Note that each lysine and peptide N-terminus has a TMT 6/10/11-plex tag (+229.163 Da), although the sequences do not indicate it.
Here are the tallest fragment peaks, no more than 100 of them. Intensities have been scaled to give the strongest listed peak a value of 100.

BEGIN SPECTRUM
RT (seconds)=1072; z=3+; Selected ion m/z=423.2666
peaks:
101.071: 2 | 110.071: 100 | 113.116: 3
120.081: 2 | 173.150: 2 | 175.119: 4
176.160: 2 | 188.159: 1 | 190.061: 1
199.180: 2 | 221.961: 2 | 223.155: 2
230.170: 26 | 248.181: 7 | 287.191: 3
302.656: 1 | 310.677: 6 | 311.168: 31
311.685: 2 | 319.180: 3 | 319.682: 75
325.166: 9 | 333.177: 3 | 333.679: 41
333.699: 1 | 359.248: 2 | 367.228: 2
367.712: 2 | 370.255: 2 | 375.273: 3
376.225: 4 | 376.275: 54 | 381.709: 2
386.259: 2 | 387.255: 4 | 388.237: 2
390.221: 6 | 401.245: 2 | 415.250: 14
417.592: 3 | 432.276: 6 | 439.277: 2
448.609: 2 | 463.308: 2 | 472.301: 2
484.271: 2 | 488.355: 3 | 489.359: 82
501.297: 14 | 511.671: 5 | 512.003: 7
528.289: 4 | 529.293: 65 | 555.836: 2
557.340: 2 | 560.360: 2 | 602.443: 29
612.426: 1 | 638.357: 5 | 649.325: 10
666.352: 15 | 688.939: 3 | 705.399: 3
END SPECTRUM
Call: GQNHLIK (confidence 0.99)
Molecular formula: C51[13C]8H100N14[15N]2O14
Precursor error: -2.7 ppm
Cleavages seen: 6 of 6
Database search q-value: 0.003
Source protein: Calreticulin (A0A193DUV8)
Position in protein: 150-156
Residues the ladder does not order: none
Peak identities:
Imm-Q	101.071
Imm-H	110.071
cleaved tag	230.170
b1	287.191
b4-NH3++	325.166
b4++	333.679
y1-NH3	359.248
y4++	370.255
y1	376.275
b5-NH3++	381.709
a2	387.255
b5++	390.221
b2	415.250
prec-NH3+++	417.592
y2	489.359
a3	501.297
b3	529.293
y3	602.443
a4	638.357
b4-NH3	649.325
b4	666.352

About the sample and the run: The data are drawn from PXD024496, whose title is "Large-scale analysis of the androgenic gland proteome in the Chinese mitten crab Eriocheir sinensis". Taxonomy: Eriocheir sinensis. Sample conditions: material: androgenic gland. The sample was digested using trypsin. Fragmentation was carried out by HCD, with Q Exactive HF as the instrument.